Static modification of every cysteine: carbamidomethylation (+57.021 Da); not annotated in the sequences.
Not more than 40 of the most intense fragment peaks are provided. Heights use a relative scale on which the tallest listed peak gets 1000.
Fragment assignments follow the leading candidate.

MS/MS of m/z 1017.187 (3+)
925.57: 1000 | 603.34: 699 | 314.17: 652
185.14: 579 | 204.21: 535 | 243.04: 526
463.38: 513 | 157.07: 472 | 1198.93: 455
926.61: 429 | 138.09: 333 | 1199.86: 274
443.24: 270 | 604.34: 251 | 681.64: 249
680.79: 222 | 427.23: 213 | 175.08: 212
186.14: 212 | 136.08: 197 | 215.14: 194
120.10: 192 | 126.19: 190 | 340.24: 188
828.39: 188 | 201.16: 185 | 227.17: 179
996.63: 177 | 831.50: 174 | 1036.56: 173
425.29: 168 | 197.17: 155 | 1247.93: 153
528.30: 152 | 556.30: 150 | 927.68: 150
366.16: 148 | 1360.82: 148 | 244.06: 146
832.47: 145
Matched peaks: none
Best match: none found
Precursor neutral mass: 3048.539 Da

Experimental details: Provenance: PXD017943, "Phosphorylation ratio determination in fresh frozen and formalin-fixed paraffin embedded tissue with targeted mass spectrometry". The sample material stems from Homo sapiens. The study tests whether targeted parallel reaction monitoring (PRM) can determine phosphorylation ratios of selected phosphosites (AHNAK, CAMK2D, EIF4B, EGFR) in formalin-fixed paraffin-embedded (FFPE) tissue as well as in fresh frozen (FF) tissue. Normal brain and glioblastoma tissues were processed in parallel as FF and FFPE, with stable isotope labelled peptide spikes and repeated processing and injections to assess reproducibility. Sample conditions: material: fresh frozen brain tissue; clinical group: normal brain. Analysis was carried out on Orbitrap Fusion Lumos. Low-resolution MS/MS; allow 0.5 m/z on fragment masses.